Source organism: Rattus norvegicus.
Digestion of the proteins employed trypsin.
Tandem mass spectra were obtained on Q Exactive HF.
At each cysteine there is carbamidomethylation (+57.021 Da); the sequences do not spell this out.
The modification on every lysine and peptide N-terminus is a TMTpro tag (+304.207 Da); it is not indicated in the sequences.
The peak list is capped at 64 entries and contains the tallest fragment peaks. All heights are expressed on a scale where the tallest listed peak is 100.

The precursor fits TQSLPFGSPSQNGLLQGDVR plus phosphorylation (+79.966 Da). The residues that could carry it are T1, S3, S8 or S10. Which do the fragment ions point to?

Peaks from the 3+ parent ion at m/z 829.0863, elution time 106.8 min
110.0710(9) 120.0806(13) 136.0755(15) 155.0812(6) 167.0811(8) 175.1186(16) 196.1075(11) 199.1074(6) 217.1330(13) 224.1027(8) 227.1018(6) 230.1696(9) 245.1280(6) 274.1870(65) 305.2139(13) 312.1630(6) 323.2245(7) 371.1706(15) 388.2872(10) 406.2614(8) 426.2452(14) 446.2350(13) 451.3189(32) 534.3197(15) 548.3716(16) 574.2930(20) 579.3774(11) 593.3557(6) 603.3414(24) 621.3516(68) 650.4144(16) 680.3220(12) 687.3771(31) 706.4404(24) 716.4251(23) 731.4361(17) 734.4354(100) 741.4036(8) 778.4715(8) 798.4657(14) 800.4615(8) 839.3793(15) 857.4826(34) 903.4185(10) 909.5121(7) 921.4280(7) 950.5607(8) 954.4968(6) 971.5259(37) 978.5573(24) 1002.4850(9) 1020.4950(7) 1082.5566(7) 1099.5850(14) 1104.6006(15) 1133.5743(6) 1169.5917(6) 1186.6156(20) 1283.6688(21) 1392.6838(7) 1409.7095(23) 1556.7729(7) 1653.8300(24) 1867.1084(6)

A fit to y11 at 1186.6156 and y12 at 1283.6688 is obtained with S8 and not with S10. S8 accounts for b3 at 621.3516, b4 at 734.4354 and b6 at 978.5573, which S3 cannot do. b3 at 621.3516, b4 at 734.4354 and b6 at 978.5573 can be explained by S8 but not by T1. The modification sits at S8, so the peptide is TQSLPFGS[Phospho]PSQNGLLQGDVR.

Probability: 0.99
Peak identities: 120.0806 Imm-F, 175.1186 y1, 217.1330 internal PF-28, 245.1280 internal PF, 274.1870 y2, 305.2139 intact tag, 406.2614 b1, 446.2350 y4, 534.3197 b2, 574.2930 y5, 593.3557 a3, 603.3414 b3-18, 621.3516 b3, 687.3771 y6, 706.4404 a4, 716.4251 b4-18, 734.4354 b4, 800.4615 y7, 857.4826 y8, 950.5607 a6, 954.4968 y9-17, 971.5259 y9, 978.5573 b6, 1082.5566 y10-17, 1099.5850 y10, 1104.6006 b8-98, 1169.5917 y11-17, 1186.6156 y11, 1283.6688 y12, 1409.7095 y14-98, 1556.7729 y15-98, 1653.8300 y16-98